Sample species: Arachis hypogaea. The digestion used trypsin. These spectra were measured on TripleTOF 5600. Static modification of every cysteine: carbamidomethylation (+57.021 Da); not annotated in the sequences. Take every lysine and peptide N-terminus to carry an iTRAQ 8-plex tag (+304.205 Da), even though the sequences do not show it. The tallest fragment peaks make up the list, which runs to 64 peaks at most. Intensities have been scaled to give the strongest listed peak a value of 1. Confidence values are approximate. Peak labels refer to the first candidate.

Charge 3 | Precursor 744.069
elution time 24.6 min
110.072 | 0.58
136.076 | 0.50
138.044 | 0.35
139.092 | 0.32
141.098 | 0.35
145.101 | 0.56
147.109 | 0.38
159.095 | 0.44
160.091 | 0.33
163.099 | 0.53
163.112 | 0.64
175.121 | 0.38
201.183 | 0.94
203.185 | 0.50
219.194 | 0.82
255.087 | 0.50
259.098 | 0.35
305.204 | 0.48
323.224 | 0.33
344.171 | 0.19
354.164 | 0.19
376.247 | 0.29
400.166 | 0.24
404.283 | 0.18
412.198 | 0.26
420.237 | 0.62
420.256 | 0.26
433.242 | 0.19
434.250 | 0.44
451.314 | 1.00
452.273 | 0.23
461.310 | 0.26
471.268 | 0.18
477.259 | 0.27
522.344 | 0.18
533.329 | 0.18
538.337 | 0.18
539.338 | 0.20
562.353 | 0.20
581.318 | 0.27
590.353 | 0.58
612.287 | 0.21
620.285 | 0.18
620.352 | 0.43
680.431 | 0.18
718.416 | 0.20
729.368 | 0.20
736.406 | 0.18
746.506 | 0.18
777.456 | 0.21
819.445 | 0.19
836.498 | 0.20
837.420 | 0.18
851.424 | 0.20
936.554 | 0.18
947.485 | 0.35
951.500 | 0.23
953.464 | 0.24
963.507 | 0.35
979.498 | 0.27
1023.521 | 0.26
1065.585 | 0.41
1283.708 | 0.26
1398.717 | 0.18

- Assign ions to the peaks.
  451.314 y1 +K, 836.498 y5, 1065.585 y7 +TQ, 1283.708 y9 +FA, 1398.717 y10 +D, 420.237 b1 +D, 477.259 b2 +G, 590.353 b3 +I, 947.485 b6 +LED, 819.445 y5-17, 562.353 a3

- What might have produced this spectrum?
  DGILEDFATQGGDRK
Assignment confidence: very strong

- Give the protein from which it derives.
  Tubulin gamma chain (Ahy_A03g014776, A0A445A3R0), residues 34 to 48 (other genes whose proteins hold it: 2).

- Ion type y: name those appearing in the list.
  y1, y5, y7, y9 and y10.

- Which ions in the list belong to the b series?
  b1, b2, b3 and b6.

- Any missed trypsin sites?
  It contains 1, located after R14.